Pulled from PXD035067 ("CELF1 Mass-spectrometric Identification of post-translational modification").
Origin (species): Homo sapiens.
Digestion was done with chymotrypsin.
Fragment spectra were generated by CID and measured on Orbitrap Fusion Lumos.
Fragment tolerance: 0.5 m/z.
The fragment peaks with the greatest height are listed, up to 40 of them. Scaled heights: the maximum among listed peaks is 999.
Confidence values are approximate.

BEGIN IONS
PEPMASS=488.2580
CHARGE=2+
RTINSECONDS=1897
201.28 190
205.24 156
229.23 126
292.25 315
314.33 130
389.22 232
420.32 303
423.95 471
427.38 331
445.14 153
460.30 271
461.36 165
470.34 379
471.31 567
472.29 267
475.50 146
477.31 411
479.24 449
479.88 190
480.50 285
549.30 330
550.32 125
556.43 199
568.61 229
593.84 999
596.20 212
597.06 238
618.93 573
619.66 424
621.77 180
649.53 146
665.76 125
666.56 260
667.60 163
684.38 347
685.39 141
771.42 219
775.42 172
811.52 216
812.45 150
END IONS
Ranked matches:
* TVIIEQSW | 99%
Molecular formula: C45H70N10O14 | Calculated mass: 974.5073 Da | Error: -6.0 ppm | Share of listed intensity explained: 33% | Backbone bonds with an ion: 6 of 7 | Protein: 60 kDa heat shock protein, mitochondrial (HSPD1, P10809) | Location: 61-68 | Precursor neutral mass: 974.501 Da | Peptide ends: one end was not made by the enzyme | Order not shown by the fragments: T1-V2
Peak assignments: {"y1+": 205.24, "y2+": 292.25, "y3+": 420.32, "y4+": 549.30, "y6+": 775.42, "b2+": 201.28, "b3+": 314.33, "b4+": 427.38, "b5+": 556.43, "b6+": 684.38, "b7+": 771.42, "b6-H2O+": 666.56, "prec-H2O++": 479.24, "y4+ M+1": 550.32, "b6+ M+1": 685.39}